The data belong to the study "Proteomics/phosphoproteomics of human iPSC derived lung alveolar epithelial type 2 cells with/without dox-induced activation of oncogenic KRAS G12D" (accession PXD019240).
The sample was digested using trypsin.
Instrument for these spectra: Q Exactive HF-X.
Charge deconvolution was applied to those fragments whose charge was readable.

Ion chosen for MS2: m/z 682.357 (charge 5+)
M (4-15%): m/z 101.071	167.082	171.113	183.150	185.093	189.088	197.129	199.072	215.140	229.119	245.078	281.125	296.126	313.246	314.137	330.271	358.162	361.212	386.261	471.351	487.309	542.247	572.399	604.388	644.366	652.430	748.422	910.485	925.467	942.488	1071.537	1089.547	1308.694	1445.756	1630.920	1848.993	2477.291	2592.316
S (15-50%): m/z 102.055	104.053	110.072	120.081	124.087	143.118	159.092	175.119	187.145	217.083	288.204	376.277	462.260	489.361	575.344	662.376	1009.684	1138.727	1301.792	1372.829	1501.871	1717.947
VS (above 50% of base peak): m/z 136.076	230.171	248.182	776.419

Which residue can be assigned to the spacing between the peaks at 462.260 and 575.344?
The distance between the peaks is 113.084, which fits the residue mass of leucine or isoleucine (L/I), 113.084.

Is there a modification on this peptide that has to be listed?
Yes. Mods: a TMT 6/10/11-plex tag on the N-terminus, a TMT 6/10/11-plex tag on K20 and a TMT 6/10/11-plex tag on K23.

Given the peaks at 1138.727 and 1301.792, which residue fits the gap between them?
The separation is 163.065, consistent with tyrosine (Y) at residue mass 163.063.

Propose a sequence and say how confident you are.
[TMT6plex]-MTLSNPSELDELMSEEAYEK[TMT6plex]YIK[TMT6plex], firm

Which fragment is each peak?
- 376.28: y1
- 489.36: y2
- 652.43: y3
- 1009.68: y4
- 1138.73: y5
- 1301.79: y6
- 1372.83: y7
- 1501.87: y8
- 1630.92: y9
- 1717.95: y10
- 1848.99: y11
- 361.21: b1
- 462.26: b2
- 575.34: b3
- 662.38: b4
- 776.42: b5
- 1089.55: b8
- 471.35: y2-H2O
- 644.37: b4-H2O
- 942.49: b7-H2O
- 1071.54: b8-H2O
- 748.42: a5
- 167.08: int. PS-H2O
- 185.09: int. PS
- 187.15: int. TL-CO
- 189.09: int. SE-CO
- 197.13: int. TL-H2O
- 199.07: int. SE-H2O
- 215.14: int. TL
- 217.08: int. SE
- 229.12: int. LD
- 245.08: int. DE
- 296.13: int. PSE-H2O
- 314.14: int. PSE
- 358.16: int. ELD
- 487.31: int. EK[TMT6plex]
- 542.25: int. PSELD
- 102.06: Imm-E
- 104.05: Imm-M
- 136.08: Imm-Y
- 230.17: intact tag

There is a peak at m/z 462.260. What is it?
Peak at m/z 462.260, assigned b2: the first 2 residues (MT), charge 1+.